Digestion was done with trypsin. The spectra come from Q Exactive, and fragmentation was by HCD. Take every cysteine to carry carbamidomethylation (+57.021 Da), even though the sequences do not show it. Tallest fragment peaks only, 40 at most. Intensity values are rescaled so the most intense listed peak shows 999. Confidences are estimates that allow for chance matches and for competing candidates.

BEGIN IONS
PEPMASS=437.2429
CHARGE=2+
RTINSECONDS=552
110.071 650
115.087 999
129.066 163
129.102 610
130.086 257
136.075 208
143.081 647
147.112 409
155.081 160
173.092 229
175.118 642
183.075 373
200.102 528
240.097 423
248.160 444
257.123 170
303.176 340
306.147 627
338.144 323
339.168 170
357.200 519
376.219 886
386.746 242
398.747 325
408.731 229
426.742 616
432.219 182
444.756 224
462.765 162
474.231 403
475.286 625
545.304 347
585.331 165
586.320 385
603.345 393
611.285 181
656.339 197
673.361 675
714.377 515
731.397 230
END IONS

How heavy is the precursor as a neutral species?
The m/z less the proton mass (1.00728), all multiplied by 2, is 872.471 Da.

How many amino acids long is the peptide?
Its length is 9 residues.

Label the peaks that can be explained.
y1	147.11
y2	248.16
y4	376.22
y5	475.29
y6	603.35
y7	731.40
b2	143.08
y1-H2O	129.10
y1-NH3	130.09
y6-H2O	585.33
y6-NH3	586.32
y7-NH3	714.38
y7-H2O++	357.20
a2	115.09
int(GA)	129.07
int(AT-H2O)	155.08
int(AT)	173.09
int(AQ)	200.10
int(QQ)	257.12

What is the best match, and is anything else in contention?
* AAQQVGATK, 0.99

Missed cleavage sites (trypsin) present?
No.

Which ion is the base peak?
The ion at m/z 115.087 is a2, corresponding to the first 2 residues (AA), charge 1+, minus CO.

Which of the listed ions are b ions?
b2.